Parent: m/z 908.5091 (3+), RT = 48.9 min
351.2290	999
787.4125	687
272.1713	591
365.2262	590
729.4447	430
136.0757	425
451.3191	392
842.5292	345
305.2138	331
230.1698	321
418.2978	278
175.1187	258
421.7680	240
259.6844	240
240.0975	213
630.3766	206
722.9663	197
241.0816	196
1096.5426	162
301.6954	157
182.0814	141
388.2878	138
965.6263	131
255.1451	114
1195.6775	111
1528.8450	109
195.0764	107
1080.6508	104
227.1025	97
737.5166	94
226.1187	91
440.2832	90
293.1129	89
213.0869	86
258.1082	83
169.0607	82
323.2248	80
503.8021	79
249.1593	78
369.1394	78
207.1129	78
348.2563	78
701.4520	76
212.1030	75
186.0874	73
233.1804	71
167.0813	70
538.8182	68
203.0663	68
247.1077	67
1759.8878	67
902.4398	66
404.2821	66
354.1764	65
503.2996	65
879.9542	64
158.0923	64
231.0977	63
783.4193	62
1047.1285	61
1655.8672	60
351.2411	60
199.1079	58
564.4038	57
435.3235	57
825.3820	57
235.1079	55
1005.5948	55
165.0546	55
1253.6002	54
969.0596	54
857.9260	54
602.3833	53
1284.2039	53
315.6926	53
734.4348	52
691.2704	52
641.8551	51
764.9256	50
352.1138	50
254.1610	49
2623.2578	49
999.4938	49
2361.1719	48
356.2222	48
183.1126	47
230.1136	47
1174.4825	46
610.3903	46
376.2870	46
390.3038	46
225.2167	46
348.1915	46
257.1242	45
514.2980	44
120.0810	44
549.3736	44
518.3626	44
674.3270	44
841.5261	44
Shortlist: {"(tmtpro)-K(tmtpro)LDDDK(tmtpro)PPDIC(cam)LEPR": 0.99}
Molecular formula: C101[13C]21H202N24[15N]6O36S; Precursor error: -3.3 ppm; Share of listed intensity explained: 25%; Backbone bonds with an ion: 12 of 14; From protein: PHD finger protein 24 (Phf24, A0A8I6GMB9); Position in protein: 110-124; Residues whose order the peaks leave open: L2-D3, L12-E13
Matched peaks:
| m/z | ion |
|---|---|
| 787.4125 | y_6 |
| 272.1713 | y_2 |
| 305.2138 | cleaved tag |
| 175.1187 | y_1 |
| 1096.5426 | y_9 |
| 965.6263 | b_3 |
| 255.1451 | y_2-NH3 |
| 1195.6775 | b_5 |
| 1528.8450 | y_10 |
| 1080.6508 | b_4 |
| 737.5166 | b_1 |
| 902.4398 | y_7 |
| 879.9542 | y_12 2+ |
| 158.0923 | y_1-NH3 |
| 969.0596 | b_9 2+ |
| 764.9256 | y_10 2+ |
| 254.1610 | y_2-H2O |
| 999.4938 | y_8 |
| 514.2980 | y_4 |
| 674.3270 | y_5 |

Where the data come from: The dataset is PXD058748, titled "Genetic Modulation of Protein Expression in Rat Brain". This sample is of Rattus norvegicus origin. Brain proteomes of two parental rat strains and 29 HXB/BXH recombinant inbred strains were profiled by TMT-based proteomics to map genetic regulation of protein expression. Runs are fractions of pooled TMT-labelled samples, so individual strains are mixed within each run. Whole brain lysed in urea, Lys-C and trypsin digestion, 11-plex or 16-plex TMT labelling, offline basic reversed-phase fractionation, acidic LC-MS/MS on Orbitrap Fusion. Cleavage enzyme: trypsin. Measured on Orbitrap Fusion (HCD).